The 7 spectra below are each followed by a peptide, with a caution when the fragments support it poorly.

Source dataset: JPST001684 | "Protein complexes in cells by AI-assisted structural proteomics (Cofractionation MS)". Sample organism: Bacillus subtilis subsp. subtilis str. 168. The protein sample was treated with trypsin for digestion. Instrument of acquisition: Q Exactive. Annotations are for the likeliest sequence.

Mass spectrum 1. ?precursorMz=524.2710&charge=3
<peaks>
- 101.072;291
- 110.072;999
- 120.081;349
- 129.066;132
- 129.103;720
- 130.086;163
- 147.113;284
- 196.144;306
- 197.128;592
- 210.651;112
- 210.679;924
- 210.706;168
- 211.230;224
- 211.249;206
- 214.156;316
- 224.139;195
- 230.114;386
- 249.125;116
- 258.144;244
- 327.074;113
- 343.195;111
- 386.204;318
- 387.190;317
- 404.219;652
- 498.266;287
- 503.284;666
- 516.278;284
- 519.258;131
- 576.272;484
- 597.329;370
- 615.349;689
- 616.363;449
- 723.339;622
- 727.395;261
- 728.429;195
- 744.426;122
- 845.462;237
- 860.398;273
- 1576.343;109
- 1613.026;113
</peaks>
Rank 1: no reliable match

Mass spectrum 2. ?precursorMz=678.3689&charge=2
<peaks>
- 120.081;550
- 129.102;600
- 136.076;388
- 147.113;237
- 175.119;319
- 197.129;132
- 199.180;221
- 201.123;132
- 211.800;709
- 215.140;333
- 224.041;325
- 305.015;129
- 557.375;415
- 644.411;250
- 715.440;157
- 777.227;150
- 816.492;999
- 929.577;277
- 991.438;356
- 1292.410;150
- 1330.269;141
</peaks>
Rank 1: unassigned

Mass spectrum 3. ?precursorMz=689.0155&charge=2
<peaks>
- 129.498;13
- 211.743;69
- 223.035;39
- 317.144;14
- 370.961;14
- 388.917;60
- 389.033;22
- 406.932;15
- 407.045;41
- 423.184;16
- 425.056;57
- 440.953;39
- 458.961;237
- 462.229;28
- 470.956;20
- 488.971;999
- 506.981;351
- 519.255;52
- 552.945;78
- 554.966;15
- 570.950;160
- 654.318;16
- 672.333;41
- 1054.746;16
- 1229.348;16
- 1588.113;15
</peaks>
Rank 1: unassigned

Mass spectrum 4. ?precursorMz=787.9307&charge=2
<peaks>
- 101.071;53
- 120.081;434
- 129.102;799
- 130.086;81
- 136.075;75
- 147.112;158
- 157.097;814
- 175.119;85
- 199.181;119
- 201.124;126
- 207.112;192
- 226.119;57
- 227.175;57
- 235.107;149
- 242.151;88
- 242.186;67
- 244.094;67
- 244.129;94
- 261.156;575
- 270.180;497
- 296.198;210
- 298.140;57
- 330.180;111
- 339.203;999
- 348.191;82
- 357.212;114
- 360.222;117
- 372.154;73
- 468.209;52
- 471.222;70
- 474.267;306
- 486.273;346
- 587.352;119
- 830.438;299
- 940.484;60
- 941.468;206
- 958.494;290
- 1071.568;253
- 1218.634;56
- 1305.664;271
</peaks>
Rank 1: no peptide assigned

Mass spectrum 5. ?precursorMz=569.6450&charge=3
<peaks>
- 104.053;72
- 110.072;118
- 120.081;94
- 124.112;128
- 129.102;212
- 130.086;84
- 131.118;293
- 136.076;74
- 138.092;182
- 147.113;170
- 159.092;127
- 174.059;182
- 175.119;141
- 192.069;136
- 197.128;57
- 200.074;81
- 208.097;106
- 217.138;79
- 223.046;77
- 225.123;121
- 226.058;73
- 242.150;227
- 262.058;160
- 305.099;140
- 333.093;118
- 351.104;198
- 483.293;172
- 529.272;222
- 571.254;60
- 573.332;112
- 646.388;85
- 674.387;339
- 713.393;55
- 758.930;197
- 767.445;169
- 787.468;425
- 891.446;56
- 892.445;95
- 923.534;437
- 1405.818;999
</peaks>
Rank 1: unassigned

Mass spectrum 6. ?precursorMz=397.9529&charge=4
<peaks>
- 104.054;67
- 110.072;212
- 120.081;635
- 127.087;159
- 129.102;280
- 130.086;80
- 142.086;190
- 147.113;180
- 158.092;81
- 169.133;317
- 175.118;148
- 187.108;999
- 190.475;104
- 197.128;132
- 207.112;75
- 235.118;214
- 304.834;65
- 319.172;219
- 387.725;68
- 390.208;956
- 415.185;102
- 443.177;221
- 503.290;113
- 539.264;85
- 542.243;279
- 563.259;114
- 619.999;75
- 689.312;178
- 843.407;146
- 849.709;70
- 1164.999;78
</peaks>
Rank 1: no confident match

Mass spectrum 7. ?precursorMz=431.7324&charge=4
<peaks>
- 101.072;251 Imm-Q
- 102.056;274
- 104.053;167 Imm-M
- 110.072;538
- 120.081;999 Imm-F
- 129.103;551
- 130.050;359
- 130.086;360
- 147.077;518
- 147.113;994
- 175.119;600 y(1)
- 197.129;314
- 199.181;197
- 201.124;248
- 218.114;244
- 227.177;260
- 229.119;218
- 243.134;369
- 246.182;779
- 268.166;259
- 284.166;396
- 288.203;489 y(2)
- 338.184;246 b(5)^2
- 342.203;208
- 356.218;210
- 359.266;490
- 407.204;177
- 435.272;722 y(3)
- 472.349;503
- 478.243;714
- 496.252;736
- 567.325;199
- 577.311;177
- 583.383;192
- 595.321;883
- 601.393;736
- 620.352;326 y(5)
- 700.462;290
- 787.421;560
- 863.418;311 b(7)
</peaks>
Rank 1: RKQDFGMIQNAFIR (90%)
Formula: C76H122N24O20S
Precursor mass error: +1.0 ppm
From protein: Stress response protein SCP2 (yceC, P81100)
Taxon: Bacillus subtilis
Order taken from the database: R1-F5, G6-M7, I8-Q9, N10-A11